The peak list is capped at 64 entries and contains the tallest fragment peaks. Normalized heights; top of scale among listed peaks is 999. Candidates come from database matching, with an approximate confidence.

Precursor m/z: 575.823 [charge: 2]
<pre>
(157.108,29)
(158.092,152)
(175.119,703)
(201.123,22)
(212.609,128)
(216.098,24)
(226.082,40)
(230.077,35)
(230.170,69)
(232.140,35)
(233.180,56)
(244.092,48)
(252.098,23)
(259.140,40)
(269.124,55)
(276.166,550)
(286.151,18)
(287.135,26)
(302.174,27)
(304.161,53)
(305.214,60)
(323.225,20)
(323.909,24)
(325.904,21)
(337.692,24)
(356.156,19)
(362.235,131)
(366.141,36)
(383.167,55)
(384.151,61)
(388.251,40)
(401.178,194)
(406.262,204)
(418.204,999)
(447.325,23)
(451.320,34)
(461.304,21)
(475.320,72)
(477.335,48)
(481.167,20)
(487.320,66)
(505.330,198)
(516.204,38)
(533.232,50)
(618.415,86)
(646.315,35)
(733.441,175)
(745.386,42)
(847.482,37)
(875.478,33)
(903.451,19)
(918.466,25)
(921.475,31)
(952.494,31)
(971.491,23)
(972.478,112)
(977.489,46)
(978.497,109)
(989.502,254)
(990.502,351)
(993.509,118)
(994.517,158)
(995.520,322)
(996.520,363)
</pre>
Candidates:
- (tmtpro)-TVLDNER (confidence 99%)
Molecular formula: C42[13C]7H84N12[15N]2O17 | Monoisotopic mass: 1149.6314 Da | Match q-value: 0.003 | From protein: ATP-binding cassette, subfamily A (ABC1), member 8a (Abca8a, D3ZCF8) | Organism: Rattus norvegicus | Neutral mass: 1149.631 Da | Order taken from the database: none
Identified fragments:
<pre>
(157.108,29) <y1-H2O>
(158.092,152) <y1-NH3>
(175.119,703) <y1>
(201.123,22) <unassigned>
(212.609,128) <unassigned>
(216.098,24) <int. NE-CO>
(226.082,40) <int. NE-H2O>
(230.077,35) <int. DN>
(230.170,69) <unassigned>
(232.140,35) <unassigned>
(233.180,56) <unassigned>
(244.092,48) <int. NE>
(252.098,23) <unassigned>
(259.140,40) <unassigned>
(269.124,55) <unassigned>
(276.166,550) <unassigned>
(286.151,18) <y2-H2O>
(287.135,26) <y2-NH3>
(302.174,27) <unassigned>
(304.161,53) <y2>
(305.214,60) <cleaved tag>
(323.225,20) <unassigned>
(323.909,24) <unassigned>
(325.904,21) <unassigned>
(337.692,24) <unassigned>
(356.156,19) <unassigned>
(362.235,131) <unassigned>
(366.141,36) <unassigned>
(383.167,55) <unassigned>
(384.151,61) <unassigned>
(388.251,40) <unassigned>
(401.178,194) <y3-NH3>
(406.262,204) <b1>
(418.204,999) <y3>
(447.325,23) <unassigned>
(451.320,34) <unassigned>
(461.304,21) <unassigned>
(475.320,72) <unassigned>
(477.335,48) <a2>
(481.167,20) <unassigned>
(487.320,66) <b2-H2O>
(505.330,198) <b2>
(516.204,38) <y4-NH3>
(533.232,50) <y4>
(618.415,86) <b3>
(646.315,35) <y5>
(733.441,175) <b4>
(745.386,42) <y6>
(847.482,37) <b5>
(875.478,33) <unassigned>
(903.451,19) <unassigned>
(918.466,25) <unassigned>
(921.475,31) <unassigned>
(952.494,31) <unassigned>
(971.491,23) <unassigned>
(972.478,112) <unassigned>
(977.489,46) <unassigned>
(978.497,109) <unassigned>
(989.502,254) <unassigned>
(990.502,351) <unassigned>
(993.509,118) <unassigned>
(994.517,158) <unassigned>
(995.520,322) <unassigned>
(996.520,363) <unassigned>
</pre>

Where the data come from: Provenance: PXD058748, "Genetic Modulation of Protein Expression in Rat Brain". Species of origin: Rattus norvegicus. Proteins were digested with trypsin. The measurements used Orbitrap Fusion as the mass spectrometer and HCD for fragmentation.